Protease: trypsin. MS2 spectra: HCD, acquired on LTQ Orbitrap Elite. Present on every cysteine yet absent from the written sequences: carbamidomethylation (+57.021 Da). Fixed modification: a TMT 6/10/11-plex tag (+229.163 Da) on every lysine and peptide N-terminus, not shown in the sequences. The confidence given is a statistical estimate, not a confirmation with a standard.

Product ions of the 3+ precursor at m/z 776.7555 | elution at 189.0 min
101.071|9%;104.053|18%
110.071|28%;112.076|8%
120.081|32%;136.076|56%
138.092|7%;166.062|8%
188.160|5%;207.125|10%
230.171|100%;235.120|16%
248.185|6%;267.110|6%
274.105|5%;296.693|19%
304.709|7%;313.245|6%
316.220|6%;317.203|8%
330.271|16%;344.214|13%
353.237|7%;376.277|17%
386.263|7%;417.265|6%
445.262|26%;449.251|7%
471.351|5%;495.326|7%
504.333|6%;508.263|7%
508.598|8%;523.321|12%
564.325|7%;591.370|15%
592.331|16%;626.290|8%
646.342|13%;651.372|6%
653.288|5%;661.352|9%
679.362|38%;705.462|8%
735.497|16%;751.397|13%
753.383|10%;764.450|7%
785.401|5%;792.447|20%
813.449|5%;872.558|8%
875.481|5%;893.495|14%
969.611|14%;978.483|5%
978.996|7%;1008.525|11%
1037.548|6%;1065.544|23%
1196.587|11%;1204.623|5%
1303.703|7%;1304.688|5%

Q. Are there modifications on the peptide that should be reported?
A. Yes - deamidation on N7.

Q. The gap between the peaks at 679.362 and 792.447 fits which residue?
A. Spacing 113.085 -> leucine or isoleucine (L/I), residue mass 113.084.

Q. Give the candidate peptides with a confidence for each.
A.
- SQFSLTN[Deamidated]GMYPHKLVF (prob. 99%)

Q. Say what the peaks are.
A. 101.071 = immonium Q | 104.053 = immonium M | 110.071 = immonium H | 120.081 = immonium F | 136.076 = immonium Y | 207.125 = int(PH-28) | 230.171 = cleaved tag | 235.120 = int(PH) | 274.105 = int(TN[Deamidated]G) | 317.203 = b1 | 417.265 = a2 | 445.262 = b2 | 471.351 = int(KL) | 495.326 = int(HK) | 592.331 = b3 | 651.372 = a4 | 661.352 = b4-18 | 679.362 = b4 | 705.462 = int(PHKL) | 735.497 = y4 | 764.450 = a5 | 792.447 = b5 | 872.558 = y5 | 875.481 = b6-18 | 893.495 = b6 | 969.611 = y6 | 1008.525 = b7 | 1037.548 = a8 | 1065.544 = b8 | 1196.587 = b9 | 1303.703 = y9-17

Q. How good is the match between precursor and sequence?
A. Calculation gives m/z 776.7536, hence an error of +2.4 ppm.

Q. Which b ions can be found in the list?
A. b1, b2, b3, b4, b5, b6, b7, b8 and b9.